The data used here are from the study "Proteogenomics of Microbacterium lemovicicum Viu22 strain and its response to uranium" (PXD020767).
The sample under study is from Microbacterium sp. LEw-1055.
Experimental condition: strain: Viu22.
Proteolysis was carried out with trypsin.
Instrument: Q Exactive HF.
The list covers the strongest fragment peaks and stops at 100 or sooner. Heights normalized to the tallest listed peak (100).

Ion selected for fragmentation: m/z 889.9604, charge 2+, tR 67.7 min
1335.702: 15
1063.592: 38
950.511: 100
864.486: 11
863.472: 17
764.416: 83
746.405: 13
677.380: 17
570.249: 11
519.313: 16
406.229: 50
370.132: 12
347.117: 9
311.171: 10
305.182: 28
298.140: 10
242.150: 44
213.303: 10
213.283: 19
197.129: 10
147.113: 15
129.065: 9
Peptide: GALSDGSQLSVSGTLTGTK
Est. probability: 0.99
Alternative assignments: none
Modifications: none
Calculated monoisotopic mass: 1777.9058 Da
Error: +0.3 ppm
Backbone bonds with an ion: 12 of 18
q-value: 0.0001
Neutral mass: 1777.906 Da
Order not shown by the fragments: G1-A2, S4-D5, G6-Q8, G13-T14, G17-T18
Fragment matches:
950.51 y10
764.42 y8
406.23 y4
242.15 b3
1063.59 y11
305.18 y3
677.38 y7
863.47 y9
519.31 y5
1335.70 y14
147.11 y1
746.41 y8-H2O
570.25 b7-H2O
311.17 b4-H2O
129.07 b2
347.12 SDGS internal